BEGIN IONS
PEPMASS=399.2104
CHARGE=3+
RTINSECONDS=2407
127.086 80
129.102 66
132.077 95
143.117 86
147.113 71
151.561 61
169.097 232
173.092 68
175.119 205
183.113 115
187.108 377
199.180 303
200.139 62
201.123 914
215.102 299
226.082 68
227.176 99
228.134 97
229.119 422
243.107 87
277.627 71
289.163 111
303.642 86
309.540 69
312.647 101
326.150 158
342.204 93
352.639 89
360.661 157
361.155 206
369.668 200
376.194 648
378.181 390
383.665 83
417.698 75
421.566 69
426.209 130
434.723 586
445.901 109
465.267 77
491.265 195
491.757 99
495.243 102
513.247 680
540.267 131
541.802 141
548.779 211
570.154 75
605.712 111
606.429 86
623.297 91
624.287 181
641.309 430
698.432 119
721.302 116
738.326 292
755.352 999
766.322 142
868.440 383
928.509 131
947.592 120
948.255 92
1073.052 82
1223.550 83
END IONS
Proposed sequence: VDLLNQHSNR
Est. probability: 0.99
Calculated mass: 1194.6105 Da
Intensity explained: 71%
Bonds covered: 9 of 9
Neutral mass: 1194.609 Da
Stretches of unproven order: none
Fragment matches:
175.119 → y1
289.163 → y2
376.194 → y3
513.247 → y4
641.309 → y5
755.352 → y6
378.181 → y6^2+
868.440 → y7
434.723 → y7^2+
491.265 → y8^2+
548.779 → y9^2+
215.102 → b2
495.243 → y4-H2O
623.297 → y5-H2O
624.287 → y5-NH3
312.647 → y5-NH3^2+
738.326 → y6-NH3
369.668 → y6-NH3^2+
426.209 → y7-NH3^2+
540.267 → y9-NH3^2+
187.108 → a2
199.180 → internal LL-CO
200.139 → internal LN-CO
201.123 → internal DL-CO
227.176 → internal LL
228.134 → internal LN
229.119 → internal DL
243.107 → internal NQ
342.204 → internal DLL

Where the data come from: The digesting enzyme was trypsin. The instrument was Q Exactive, and the fragmentation method was HCD.